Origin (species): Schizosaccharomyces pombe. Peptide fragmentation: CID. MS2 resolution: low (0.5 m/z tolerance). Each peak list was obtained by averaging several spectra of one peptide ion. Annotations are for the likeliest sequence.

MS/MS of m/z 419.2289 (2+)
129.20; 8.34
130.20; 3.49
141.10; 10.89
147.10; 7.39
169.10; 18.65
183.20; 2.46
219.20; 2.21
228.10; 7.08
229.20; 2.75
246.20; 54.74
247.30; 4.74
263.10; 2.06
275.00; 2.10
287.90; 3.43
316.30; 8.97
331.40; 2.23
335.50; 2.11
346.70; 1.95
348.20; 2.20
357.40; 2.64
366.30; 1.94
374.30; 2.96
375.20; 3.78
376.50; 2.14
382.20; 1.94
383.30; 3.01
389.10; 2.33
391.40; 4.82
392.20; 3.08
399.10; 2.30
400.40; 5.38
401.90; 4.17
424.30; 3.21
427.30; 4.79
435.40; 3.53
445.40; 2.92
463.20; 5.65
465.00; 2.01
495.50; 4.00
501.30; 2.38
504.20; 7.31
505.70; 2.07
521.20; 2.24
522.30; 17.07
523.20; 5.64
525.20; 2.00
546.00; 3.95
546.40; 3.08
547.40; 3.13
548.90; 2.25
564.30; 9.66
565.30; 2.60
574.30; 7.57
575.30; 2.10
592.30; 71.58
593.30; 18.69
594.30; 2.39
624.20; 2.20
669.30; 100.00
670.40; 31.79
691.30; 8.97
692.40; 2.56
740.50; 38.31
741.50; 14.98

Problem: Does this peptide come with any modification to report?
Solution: No, nothing to report.

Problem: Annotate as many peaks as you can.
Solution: y1 +K 147.10, y2 +V 246.20, y3 +E 375.20, y4 +F 522.30, y5 +F 669.30, y6 +A 740.50, b2 +PA 169.10, b3 +F 316.30, b4 +F 463.20, b5 +E 592.30, b6 +V 691.30, y1-H2O 129.20, b5-H2O 574.30, a2 141.10, a5 564.30, y4 13C 523.20, b5-H2O 13C 575.30, b5 13C 593.30, y5 13C 670.40, b6 13C 692.40, y6 13C 741.50

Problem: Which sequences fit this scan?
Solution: PAFFEVK
Confidence: 99%

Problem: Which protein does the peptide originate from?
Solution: Small ribosomal subunit protein eS1B (rps102, O94438), residues 35 to 41; it is shared, with other genes numbering 1.